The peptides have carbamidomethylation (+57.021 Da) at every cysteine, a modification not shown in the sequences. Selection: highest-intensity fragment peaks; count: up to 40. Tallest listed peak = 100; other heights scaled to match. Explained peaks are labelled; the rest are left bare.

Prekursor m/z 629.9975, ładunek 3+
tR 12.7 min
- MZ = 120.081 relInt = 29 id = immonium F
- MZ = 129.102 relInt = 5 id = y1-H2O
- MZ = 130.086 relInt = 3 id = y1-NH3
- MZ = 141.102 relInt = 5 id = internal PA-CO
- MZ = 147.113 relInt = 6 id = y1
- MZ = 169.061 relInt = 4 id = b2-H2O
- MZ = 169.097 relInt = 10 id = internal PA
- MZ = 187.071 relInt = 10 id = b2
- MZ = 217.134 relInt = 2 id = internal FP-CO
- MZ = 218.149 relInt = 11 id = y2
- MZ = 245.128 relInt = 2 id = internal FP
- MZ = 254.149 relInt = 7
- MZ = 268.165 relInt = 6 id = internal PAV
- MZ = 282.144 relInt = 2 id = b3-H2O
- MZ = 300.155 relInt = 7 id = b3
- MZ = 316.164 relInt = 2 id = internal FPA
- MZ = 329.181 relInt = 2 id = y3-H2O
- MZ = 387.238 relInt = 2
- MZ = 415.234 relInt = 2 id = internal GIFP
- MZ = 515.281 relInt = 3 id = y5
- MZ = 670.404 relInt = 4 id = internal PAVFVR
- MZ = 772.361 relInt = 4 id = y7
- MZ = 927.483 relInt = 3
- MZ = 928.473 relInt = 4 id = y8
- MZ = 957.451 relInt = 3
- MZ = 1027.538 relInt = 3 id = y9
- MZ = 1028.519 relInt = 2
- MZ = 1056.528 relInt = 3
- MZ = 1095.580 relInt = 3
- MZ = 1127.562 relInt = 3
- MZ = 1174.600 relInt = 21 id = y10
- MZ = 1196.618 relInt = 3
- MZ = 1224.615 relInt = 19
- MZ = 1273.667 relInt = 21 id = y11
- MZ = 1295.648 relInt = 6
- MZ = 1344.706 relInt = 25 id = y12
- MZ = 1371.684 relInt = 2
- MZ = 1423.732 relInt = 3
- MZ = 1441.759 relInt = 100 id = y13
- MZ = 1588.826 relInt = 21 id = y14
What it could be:
- EGIFPAVFVRPCPAEAK [0.99]
Modified residues: only the fixed ones
Elemental formula: C87H134N22O23S
Calculated mass: 1886.9713 Da
Intensity explained: 84%
Backbone bonds with an ion: 12 of 16
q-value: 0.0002
Order not shown by the fragments: E1-G2, P11-C12, P13-E15

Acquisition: The digestion used trypsin. MS/MS acquired on Orbitrap Fusion Lumos.